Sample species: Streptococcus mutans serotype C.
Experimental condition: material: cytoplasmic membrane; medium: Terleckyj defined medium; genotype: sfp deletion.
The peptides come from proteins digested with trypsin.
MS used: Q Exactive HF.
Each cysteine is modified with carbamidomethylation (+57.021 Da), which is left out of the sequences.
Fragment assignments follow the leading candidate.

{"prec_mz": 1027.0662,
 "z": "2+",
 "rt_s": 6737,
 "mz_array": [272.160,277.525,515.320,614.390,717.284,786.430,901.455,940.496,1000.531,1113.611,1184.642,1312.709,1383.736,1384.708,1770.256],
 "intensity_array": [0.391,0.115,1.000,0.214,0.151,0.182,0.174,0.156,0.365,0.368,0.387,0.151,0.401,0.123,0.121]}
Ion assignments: 272.16 is b3+; 515.32 is y5+; 614.39 is y6+; 786.43 is y8+; 901.46 is y9+; 940.50 is b10+; 1000.53 is y10+; 1113.61 is y11+; 1184.64 is y12+; 1312.71 is y13+; 1383.74 is y14+
Rank 1: TAVVEGLAQAIVN[Deamidated]GDVPASIK
Probability correct: 99%
Modifications: deamidation on N13
Calculated mass: 2052.1103 Da
Mass error: +3.7 ppm
Bonds covered: 10 of 20
Protein match: ATP-dependent Clp protease ATP-binding subunit (IGS65_003420, A0AAX1K4C1)
Location: 129-149
Order taken from the database: T1-V3, V4-L7, G14-D15, P17-K21